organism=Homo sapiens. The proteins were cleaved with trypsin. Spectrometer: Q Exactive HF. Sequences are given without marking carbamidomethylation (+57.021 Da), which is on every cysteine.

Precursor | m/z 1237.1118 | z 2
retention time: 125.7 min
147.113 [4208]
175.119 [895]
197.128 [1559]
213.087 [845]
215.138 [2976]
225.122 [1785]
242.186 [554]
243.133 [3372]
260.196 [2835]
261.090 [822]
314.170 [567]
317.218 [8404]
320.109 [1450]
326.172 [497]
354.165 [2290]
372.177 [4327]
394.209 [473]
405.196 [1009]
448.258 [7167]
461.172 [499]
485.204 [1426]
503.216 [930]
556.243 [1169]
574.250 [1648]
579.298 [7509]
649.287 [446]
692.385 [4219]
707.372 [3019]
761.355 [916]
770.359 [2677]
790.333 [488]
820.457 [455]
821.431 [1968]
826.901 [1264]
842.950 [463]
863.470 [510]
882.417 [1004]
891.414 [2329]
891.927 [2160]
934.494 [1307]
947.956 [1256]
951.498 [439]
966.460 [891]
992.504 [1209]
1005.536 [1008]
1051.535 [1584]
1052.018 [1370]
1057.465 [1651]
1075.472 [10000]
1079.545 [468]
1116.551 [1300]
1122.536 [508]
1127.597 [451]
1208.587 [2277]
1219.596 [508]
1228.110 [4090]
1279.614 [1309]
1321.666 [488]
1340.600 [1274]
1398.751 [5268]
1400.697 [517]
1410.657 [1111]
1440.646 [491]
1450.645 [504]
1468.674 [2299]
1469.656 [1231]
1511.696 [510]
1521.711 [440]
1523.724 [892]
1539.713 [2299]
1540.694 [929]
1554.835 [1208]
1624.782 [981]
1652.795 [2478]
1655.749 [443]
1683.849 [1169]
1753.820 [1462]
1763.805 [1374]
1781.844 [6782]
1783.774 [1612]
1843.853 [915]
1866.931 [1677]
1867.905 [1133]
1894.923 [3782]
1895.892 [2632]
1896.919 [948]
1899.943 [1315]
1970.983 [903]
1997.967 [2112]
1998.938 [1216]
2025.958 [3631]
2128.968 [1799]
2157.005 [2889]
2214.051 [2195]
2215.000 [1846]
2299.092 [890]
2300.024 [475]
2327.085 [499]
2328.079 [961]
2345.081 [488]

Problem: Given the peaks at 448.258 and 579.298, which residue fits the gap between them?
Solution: A difference of 131.040 is observed; it matches methionine (M), residue mass 131.040.

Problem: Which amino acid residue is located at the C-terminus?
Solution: That is lysine (K).

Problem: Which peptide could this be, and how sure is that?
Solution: EIEMASEERPPAQALEIMMGLK - firm, 99%

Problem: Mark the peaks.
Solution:
ion	m/z
y1	147.11
a2	215.14
b2-H2O	225.12
y2-H2O	242.19
b2	243.13
y2	260.20
internal EM	261.09
internal ALE	314.17
y3	317.22
internal MMG	320.11
b3-H2O	354.17
b3	372.18
internal PPAQ	394.21
y4	448.26
b4-H2O	485.20
b4	503.22
b5-H2O	556.24
b5	574.25
y5	579.30
y6	692.39
b14-H2O^2+	761.36
b14^2+	770.36
b7	790.33
y7	821.43
b15^2+	826.90
b16-H2O^2+	882.42
b16^2+	891.41
y8	934.49
b17^2+	947.96
y9	1005.54
y19^2+	1051.54
b9-H2O	1057.47
b9	1075.47
precursor-H2O^2+	1228.11
b12	1340.60
y13	1398.75
b13-H2O	1450.65
b13	1468.67
b14-H2O	1521.71
b14	1539.71
y14	1554.84
b15	1652.80
b16-H2O	1763.81
b16	1781.84
a17	1866.93
b17	1894.92
y17	1899.94
y18	1970.98
a18	1997.97
b18	2025.96
b19	2157.01
b20	2214.05
b21	2327.09
b21 M+1	2328.08